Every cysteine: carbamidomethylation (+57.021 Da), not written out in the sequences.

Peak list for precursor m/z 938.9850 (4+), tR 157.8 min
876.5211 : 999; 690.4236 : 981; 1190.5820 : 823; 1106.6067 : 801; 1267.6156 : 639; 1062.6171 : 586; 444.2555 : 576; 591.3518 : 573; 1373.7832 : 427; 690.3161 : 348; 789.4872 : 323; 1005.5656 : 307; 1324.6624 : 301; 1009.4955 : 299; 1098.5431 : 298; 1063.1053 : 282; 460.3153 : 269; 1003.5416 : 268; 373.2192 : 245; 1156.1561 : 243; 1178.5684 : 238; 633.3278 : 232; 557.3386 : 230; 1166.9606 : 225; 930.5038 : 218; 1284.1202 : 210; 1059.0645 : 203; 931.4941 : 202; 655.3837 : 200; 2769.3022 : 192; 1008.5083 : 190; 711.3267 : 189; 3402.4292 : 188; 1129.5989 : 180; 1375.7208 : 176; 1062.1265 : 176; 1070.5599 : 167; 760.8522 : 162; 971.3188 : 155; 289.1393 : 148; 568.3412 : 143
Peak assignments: 460.3153 (y4); 591.3518 (y5 +M); 690.4236 (y6 +V); 789.4872 (y7 +V); 876.5211 (y8 +S); 1005.5656 (y9 +E); 1106.6067 (y10 +T); 1373.7832 (y13 +PGL); 1003.5416 (y18^2+); 1098.5431 (b10); 711.3267 (b12^2+ +YC); 760.8522 (b13^2+ +V); 1190.5820 (b20^2+); 1267.6156 (b22^2+ +PG); 1059.0645 (y19-NH3^2+); 1009.4955 (b9-H2O)
Match: SLGMYHPQLAYCVVQFLEKDPGLTESVVMSLLK [0.90]
Elemental formula: C170H270N40O49S3 | Intensity explained: 56% | Bonds covered: 13 of 32 | From protein: Serine/threonine protein phosphatase 2A regulatory subunit (NEMVEDRAFT_v1g220177, A7SZY8) | Organism: Nematostella vectensis | Measured neutral mass: 3751.911 Da | Order not fixed by the main ion series: S1-A10, Y11-C12, V14-Q15, F16-D20, P21-G22, S30-K33

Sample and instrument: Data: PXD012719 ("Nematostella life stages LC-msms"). The sample was obtained from Nematostella vectensis. Protease used: trypsin. The peptide ions were fragmented by HCD; the mass spectrometer was Q Exactive.